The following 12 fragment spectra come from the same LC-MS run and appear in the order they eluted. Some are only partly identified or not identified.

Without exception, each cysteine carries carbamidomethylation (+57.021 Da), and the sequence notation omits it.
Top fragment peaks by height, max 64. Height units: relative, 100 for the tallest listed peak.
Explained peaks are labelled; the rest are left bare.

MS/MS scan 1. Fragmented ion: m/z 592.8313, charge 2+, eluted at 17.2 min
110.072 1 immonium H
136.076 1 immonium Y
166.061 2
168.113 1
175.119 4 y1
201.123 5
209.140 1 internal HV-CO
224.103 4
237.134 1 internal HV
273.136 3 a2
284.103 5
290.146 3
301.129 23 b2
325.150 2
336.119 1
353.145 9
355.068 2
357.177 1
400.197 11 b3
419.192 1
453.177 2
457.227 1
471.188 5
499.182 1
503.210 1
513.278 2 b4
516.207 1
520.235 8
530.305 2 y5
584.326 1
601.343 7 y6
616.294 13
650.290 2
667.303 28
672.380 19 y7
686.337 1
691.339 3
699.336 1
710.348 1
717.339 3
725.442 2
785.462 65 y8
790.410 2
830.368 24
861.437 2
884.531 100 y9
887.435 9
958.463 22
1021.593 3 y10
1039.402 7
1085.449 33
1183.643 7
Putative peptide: YHVLAANLGAR
Confidence in the match: 99%
Molecular formula: C53H85N17O14

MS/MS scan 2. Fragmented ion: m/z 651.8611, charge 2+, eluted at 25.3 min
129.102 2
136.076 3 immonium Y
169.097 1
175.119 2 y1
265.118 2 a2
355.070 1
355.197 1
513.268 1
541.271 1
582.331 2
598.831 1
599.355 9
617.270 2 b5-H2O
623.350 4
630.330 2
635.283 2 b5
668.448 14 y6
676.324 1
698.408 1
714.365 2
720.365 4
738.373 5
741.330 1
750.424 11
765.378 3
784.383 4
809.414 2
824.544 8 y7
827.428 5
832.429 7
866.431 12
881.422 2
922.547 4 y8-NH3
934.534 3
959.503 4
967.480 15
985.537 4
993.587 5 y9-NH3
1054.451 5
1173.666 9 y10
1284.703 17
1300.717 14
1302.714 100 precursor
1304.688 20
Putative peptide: EYADRPLLLGR
Confidence in the match: 90%
Molecular formula: C58H95N17O17

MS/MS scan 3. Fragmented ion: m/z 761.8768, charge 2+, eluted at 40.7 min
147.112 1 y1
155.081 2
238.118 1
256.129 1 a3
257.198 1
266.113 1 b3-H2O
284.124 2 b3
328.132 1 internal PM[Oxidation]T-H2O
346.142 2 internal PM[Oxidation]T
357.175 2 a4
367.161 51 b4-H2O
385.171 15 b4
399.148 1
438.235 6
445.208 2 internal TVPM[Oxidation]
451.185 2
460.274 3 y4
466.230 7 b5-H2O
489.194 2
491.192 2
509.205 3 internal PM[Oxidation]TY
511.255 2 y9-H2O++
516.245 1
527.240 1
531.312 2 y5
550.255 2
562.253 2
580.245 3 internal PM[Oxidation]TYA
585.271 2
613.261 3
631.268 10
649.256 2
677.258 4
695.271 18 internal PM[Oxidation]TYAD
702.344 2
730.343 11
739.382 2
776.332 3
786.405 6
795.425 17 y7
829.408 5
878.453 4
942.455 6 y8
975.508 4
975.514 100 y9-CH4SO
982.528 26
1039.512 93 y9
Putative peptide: [Gln->pyro-Glu]-QTATVPM[Oxidation]TYADVVK
Confidence in the match: 99%
Molecular formula: C67H107N15O23S

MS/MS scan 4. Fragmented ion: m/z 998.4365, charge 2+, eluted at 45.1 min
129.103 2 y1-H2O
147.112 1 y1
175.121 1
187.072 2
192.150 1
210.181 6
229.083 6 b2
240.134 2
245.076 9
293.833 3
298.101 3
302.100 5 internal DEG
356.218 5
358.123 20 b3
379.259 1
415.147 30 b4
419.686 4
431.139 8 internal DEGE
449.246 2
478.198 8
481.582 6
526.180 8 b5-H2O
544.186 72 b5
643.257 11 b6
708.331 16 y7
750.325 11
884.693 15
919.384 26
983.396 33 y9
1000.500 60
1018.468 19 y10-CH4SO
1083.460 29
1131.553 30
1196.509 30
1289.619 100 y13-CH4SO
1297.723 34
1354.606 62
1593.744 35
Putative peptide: [Acetyl]-ADEGEVSALVCDNGSGM[Oxidation]VK
Confidence in the match: 90%
Molecular formula: C79H130N22O34S2

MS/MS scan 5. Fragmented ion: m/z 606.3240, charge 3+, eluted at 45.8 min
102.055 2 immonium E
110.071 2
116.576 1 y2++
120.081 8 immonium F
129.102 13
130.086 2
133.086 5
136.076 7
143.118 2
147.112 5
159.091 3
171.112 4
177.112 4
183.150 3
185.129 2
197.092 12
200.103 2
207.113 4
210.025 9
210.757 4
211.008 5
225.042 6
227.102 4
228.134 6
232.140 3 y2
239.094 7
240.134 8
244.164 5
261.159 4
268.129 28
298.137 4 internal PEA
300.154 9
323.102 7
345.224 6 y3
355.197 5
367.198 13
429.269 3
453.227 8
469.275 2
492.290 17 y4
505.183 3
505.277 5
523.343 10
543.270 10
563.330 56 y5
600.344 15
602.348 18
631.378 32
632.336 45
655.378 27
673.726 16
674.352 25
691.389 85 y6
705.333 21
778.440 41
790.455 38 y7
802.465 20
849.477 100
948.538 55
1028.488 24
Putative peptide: LKDPEANTSAVQAFLGR
Confidence in the match: 90%
Molecular formula: C79H129N23O26

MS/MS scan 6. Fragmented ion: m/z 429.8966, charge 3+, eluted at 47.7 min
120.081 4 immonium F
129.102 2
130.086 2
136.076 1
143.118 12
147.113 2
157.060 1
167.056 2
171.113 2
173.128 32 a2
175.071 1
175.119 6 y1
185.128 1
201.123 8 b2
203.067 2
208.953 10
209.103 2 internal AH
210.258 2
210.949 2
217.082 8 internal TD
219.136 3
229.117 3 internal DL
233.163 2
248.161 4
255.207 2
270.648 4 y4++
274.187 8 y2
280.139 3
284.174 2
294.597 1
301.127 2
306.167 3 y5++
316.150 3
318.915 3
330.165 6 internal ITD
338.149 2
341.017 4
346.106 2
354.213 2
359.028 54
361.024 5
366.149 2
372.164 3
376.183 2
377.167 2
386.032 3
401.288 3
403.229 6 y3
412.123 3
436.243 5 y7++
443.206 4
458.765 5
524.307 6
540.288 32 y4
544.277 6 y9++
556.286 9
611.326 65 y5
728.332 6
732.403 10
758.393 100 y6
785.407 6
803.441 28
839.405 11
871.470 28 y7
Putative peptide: SITDLFAHEVR
Confidence in the match: 99%
Molecular formula: C57H90N16O18

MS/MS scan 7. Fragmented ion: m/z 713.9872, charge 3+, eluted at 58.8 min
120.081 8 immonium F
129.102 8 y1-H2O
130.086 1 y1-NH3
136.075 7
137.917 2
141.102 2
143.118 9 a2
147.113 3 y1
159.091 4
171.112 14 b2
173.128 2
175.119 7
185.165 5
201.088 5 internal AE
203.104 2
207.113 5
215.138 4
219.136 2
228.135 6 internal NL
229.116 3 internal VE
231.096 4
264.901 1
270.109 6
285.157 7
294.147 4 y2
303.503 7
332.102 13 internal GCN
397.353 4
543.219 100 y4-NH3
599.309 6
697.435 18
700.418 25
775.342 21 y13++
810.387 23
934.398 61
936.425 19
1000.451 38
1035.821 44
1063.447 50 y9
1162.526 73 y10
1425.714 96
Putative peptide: VAESFGCNLVEGVMSHEM[Oxidation]K
Confidence in the match: 70%
Runners-up: VAESFGCNLVEGVM[Oxidation]SHEMK (confidence 20%)

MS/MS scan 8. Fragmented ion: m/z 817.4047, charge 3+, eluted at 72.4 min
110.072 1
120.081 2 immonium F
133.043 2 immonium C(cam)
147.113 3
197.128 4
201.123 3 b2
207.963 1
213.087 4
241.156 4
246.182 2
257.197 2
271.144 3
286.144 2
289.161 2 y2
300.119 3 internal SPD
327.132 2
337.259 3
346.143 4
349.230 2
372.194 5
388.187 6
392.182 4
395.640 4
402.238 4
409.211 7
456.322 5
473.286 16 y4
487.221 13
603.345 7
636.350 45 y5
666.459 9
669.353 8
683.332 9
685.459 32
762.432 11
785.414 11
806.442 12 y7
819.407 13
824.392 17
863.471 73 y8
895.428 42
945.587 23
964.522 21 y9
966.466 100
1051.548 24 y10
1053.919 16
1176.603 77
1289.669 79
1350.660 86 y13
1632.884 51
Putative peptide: ISPDPVFLACPSDSTGGIYAINR
Confidence in the match: 90%
Molecular formula: C108H168N28O35S

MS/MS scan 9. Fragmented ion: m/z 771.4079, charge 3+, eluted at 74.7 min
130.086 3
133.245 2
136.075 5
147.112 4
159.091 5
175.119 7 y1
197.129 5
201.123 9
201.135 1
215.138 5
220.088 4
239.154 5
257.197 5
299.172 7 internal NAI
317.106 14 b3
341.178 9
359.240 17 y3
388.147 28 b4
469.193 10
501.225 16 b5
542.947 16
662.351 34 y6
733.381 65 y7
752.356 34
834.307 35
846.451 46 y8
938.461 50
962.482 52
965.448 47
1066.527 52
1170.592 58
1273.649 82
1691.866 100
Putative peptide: SDNAIILAVTPANADLATSDALR
Confidence in the match: 90%
Molecular formula: C98H166N28O36

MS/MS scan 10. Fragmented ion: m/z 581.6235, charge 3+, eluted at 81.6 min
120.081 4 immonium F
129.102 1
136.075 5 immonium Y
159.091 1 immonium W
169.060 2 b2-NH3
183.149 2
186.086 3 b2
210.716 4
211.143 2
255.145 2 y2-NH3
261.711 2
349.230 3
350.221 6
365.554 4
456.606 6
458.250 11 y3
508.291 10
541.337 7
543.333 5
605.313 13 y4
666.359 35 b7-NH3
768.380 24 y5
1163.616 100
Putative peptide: GQVSPLTEYYFWPR
Confidence in the match: 90%
Molecular formula: C84H115N19O22

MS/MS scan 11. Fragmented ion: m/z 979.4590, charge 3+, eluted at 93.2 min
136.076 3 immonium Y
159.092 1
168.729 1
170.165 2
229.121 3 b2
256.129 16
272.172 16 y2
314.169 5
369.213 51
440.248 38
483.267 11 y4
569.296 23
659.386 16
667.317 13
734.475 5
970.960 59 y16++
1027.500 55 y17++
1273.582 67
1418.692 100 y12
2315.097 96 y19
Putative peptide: LDYTENFLYMLDGGYNPQYRPNPR
Confidence in the match: 90%
Molecular formula: C133H190N34O40S

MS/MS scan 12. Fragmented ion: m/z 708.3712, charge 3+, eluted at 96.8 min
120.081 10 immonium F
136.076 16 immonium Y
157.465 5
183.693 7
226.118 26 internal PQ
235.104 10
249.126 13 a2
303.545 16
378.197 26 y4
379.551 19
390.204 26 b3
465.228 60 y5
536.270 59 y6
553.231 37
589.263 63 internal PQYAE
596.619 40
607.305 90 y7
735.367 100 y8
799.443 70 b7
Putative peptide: FELLAPQYAELLQAASSGSK
Confidence in the match: 90%
Molecular formula: C96H151N23O31

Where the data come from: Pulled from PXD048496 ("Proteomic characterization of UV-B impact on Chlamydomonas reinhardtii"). Sample species: Chlamydomonas reinhardtii. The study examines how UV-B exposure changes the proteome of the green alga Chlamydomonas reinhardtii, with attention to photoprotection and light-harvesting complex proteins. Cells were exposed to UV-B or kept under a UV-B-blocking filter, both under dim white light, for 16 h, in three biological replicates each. Sample conditions: material: cells, membrane-enriched pellet; treatment: UV-B; time: 16 h; medium: High Salt Medium. For digestion, trypsin was used. MS instrument: Q Exactive HF.